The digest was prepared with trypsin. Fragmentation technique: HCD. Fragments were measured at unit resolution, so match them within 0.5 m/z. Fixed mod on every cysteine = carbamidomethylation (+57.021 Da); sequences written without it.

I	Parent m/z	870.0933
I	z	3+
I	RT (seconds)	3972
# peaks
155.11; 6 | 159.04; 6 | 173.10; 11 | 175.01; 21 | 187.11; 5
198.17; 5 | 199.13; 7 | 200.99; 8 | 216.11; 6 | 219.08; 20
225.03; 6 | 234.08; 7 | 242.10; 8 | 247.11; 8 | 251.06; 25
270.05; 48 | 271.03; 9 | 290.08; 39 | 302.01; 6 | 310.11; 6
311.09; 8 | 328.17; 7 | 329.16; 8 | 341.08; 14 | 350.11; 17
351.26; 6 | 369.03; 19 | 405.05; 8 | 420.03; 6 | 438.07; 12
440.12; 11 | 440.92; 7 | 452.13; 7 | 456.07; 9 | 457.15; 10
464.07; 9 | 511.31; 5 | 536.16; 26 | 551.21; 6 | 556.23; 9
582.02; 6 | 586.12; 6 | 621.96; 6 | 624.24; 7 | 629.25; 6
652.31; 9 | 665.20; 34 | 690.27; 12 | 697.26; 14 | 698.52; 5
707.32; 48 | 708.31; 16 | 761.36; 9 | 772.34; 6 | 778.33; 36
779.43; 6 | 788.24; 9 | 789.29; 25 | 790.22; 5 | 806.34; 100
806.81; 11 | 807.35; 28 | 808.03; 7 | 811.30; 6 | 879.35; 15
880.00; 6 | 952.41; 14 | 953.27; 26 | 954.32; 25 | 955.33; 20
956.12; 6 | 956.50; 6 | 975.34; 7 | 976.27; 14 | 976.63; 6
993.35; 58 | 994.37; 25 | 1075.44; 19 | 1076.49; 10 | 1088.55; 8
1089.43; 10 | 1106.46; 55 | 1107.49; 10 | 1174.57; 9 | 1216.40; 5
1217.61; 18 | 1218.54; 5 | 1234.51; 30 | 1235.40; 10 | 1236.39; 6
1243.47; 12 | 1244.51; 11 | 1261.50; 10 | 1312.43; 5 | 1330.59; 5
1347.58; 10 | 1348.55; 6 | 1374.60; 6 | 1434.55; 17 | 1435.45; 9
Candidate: LHVNNEVPGDVSLQLNTLEMDDR (99%)
Chemical formula: C109H178N32O40S
Mass error: -0.7 ppm
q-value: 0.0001
Marked peaks:
175.01 y1+
251.06 b2+
290.08 y2+
350.11 b3+
405.05 y3+
440.12 y7++
452.13 b8++
464.07 b4+
536.16 y4+
665.20 y5+
690.27 b6-NH3+
707.32 b6+
708.31 b6+ isotope
778.33 y6+
779.43 y6+ isotope
789.29 b7-NH3+
790.22 b7-NH3+ isotope
806.34 b7+
879.35 y7+
975.34 y8-H2O+
976.27 y8-NH3+
993.35 y8+
994.37 y8+ isotope
1075.44 b10+
1076.49 b10+ isotope
1089.43 y9-NH3+
1106.46 y9+
1107.49 y9+ isotope
1174.57 b11+
1216.40 y10-H2O+
1217.61 b22++
1234.51 y10+
1235.40 y10+ isotope
1261.50 b12+
1330.59 y11-NH3+
1347.58 y11+
1348.55 y11+ isotope
1374.60 b13+
1434.55 y12+
1435.45 y12+ isotope